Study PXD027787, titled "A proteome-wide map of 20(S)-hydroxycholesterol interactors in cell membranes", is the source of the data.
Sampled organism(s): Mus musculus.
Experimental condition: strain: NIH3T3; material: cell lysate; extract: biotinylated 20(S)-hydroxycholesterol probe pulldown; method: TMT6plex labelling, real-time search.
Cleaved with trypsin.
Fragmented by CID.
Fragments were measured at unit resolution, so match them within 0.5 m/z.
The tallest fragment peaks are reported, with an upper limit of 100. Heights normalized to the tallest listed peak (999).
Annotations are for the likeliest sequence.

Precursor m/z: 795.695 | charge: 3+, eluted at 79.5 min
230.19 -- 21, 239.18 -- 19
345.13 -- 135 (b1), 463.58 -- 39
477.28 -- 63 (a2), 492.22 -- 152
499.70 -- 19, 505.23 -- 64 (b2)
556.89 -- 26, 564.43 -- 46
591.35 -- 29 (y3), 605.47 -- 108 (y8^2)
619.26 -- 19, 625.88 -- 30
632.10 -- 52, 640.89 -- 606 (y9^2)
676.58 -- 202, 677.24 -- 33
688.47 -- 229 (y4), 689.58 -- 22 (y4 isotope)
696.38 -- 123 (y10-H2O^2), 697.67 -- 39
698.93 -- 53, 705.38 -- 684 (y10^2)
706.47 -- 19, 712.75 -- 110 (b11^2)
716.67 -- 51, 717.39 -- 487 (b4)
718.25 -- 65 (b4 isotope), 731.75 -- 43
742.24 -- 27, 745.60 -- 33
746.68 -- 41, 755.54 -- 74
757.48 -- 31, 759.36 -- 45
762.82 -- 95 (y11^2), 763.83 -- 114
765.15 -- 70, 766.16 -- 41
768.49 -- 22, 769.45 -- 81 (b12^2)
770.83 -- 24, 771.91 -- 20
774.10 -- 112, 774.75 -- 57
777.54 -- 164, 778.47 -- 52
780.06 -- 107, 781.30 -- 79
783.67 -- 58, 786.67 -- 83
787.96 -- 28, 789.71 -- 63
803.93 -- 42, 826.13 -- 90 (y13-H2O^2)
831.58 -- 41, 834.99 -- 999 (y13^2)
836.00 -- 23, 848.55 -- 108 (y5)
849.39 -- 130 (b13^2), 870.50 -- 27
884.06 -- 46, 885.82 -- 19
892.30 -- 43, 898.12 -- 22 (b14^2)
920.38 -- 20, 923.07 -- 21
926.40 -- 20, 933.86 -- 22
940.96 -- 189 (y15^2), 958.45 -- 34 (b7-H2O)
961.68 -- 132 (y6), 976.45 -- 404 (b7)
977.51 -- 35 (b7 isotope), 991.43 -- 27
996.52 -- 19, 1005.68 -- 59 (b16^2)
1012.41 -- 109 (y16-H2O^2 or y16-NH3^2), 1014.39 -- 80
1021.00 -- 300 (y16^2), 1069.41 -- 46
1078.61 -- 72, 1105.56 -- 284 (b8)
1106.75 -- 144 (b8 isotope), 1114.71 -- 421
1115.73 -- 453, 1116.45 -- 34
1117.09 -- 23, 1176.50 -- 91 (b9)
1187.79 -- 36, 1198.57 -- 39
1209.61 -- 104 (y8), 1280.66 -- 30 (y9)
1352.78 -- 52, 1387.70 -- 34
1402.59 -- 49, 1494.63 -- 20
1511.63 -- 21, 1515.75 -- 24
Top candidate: (tmt)-DC(cam)PDGSDEAPEIC(cam)PQSK(tmt), carrying a sodium ion in place of a proton (+21.982 Da) at an undetermined site
Confidence: high
Protein: Prolow-density lipoprotein receptor-related protein 1 (Lrp1, Q91ZX7) | Location: 53-69 | Taxon: Mus musculus | Measured neutral mass: 2384.063 Da